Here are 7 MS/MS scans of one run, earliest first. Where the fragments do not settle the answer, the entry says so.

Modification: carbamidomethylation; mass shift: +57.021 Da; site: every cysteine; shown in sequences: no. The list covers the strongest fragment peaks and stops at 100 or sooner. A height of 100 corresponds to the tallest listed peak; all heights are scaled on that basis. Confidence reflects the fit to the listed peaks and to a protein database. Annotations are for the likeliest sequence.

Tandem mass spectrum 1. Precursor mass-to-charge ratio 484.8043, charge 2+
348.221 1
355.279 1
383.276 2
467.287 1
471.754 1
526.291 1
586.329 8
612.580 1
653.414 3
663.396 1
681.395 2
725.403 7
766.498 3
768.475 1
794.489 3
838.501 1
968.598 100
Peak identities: 586.329 -> y5+; 383.276 -> b3+; 681.395 -> b6+; 794.489 -> b7+; 725.403 -> y6-NH3+; 838.501 -> y7-NH3+; 663.396 -> b6-H2O+; 355.279 -> a3+; 653.414 -> a6+; 766.498 -> a7+; 968.598 -> precursor+
Candidates, best first:
1. LLRPNSLR 0.85
Theoretical neutral mass: 967.5927 Da
Precursor mass error: +1.4 ppm
Cleavages seen: 3 of 7

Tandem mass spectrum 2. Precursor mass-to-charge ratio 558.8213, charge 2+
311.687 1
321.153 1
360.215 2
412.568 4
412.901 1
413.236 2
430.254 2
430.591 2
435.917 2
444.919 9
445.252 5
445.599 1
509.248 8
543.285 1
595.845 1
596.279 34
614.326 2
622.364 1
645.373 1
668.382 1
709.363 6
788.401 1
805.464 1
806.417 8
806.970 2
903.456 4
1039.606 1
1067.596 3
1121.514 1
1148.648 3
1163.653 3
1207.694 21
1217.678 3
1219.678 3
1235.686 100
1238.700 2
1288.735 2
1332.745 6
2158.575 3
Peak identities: -
Candidates, best first: unknown
Some peaks fit a peptide that may have been co-isolated: KREEAPSLRPAPPPISGGGYR, charge 4, m/z 559.56; its peaks: 509.248 -> y5+; 543.285 -> b4+; 596.279 -> y6+; 614.326 -> b5+; 709.363 -> y7+; 806.417 -> y8+; 1067.596 -> b9+; 1235.686 -> b11+; 1332.745 -> b12+

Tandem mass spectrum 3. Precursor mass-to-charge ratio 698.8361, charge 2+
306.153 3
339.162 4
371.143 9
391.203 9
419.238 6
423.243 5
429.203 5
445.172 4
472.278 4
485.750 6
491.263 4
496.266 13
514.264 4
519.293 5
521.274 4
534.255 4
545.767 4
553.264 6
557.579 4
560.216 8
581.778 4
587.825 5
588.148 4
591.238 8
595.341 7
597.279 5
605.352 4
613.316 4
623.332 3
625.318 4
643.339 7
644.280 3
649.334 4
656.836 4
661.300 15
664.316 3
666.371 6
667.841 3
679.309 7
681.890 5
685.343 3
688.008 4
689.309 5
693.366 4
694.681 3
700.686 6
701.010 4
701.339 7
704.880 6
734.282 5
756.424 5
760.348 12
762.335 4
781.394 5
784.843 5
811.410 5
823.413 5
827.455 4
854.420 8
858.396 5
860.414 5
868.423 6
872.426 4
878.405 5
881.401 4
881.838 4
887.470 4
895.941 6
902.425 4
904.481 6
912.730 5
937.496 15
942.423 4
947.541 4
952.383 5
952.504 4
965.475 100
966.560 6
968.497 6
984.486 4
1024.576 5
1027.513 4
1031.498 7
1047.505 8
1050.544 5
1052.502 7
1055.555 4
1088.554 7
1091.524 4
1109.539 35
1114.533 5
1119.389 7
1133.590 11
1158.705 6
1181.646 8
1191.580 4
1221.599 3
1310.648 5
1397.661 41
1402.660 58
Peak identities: -
Candidates, best first: no peptide assigned

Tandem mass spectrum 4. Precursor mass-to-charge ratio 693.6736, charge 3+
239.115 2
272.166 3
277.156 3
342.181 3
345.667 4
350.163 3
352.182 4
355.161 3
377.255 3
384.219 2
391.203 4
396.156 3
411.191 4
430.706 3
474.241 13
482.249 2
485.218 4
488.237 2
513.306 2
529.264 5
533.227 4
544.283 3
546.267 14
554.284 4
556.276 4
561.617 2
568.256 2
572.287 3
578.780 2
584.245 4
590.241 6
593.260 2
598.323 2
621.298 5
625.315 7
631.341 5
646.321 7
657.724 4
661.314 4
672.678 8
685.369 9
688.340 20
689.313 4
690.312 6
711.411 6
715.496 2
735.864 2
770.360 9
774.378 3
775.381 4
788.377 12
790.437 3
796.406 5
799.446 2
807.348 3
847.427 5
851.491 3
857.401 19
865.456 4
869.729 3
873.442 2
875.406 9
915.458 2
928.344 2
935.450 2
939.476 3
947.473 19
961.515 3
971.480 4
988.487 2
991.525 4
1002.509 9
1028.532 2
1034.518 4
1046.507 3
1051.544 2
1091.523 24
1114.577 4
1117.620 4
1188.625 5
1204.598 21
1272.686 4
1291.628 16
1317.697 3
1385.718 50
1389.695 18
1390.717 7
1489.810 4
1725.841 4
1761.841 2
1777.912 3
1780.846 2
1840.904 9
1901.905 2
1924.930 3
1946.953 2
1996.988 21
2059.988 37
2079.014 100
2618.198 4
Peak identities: 572.287 -> y4+; 875.406 -> y7+; 1390.717 -> y12+; 689.313 -> b5+; 788.377 -> b6+; 1204.598 -> b10+; 1291.628 -> b11+; 646.321 -> b11++; 770.360 -> b6-H2O+; 661.314 -> a5+; 2079.014 -> precursor+
Candidates, best first:
1. KYHEMVGVIFSDTFSYR 0.75
2. KYHEMVGVFISDTFSYR 0.15

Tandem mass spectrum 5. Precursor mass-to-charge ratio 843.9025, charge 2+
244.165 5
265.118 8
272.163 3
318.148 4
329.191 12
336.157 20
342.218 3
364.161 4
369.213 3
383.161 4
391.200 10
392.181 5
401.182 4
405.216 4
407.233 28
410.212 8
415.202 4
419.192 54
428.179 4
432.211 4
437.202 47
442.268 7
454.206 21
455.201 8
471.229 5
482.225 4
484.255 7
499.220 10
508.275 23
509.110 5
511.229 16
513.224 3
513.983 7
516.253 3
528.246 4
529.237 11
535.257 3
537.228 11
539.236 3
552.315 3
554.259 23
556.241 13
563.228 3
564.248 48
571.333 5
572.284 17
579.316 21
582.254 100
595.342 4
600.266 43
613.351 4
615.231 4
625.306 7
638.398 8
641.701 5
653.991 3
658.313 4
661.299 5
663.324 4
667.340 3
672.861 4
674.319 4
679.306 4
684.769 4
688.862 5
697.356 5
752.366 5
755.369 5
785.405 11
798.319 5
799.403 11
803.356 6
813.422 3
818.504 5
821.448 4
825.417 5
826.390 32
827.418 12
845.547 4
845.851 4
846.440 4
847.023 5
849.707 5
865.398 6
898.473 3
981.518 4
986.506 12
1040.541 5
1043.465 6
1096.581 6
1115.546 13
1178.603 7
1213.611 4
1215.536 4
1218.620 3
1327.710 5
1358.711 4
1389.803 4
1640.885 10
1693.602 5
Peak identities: -
Candidates, best first: unassigned

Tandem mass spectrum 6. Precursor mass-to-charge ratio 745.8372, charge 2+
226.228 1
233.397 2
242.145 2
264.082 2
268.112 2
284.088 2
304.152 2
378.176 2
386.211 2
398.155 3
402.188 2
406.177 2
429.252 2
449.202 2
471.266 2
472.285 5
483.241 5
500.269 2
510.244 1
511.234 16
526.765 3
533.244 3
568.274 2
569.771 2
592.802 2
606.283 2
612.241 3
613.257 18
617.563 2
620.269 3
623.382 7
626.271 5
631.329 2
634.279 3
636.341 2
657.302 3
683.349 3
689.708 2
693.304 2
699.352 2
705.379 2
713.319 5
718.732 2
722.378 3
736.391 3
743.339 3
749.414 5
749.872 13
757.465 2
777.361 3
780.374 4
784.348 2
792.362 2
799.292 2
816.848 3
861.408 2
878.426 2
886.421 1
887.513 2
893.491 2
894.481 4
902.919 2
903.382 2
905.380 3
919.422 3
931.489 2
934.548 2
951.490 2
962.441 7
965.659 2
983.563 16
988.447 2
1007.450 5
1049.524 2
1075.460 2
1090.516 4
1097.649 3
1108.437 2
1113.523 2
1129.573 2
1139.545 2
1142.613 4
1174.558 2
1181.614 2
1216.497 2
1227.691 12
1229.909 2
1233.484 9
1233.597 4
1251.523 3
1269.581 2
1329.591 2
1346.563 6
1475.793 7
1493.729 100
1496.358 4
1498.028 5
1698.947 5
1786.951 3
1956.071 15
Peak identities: -
Candidates, best first: not identified

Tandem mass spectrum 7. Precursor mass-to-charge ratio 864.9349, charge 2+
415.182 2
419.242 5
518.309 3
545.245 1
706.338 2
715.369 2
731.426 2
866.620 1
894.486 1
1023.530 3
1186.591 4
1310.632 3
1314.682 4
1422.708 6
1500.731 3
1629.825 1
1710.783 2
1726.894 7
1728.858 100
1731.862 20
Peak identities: 419.242 -> y3+; 518.309 -> y4+; 731.426 -> y6+; 894.486 -> y7+; 1023.530 -> y8+; 1186.591 -> y9+; 1314.682 -> y10+; 715.369 -> y11++; 1500.731 -> y12+; 415.182 -> b4+; 706.338 -> b6+; 1310.632 -> b11+; 1728.858 -> precursor+
Candidates, best first:
1. VEADKYEYNVVPFR 0.99
Theoretical neutral mass: 1727.8519 Da
Precursor mass error: +1.9 ppm
Cleavages seen: 9 of 13

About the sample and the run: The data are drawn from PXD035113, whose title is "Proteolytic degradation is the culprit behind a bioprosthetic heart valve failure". Origin (species): Homo sapiens. The study asks which factors drive structural valve deterioration of bioprosthetic heart valves fixed with ethylene glycol diglycidyl ether (EGDE) instead of glutaraldehyde. Proteomes of EGDE-treated bioprosthetic valves explanted because of structural valve deterioration were compared with native aortic valves excised for calcific aortic valve disease. Proteolysis: trypsin. Spectra were acquired on maXis.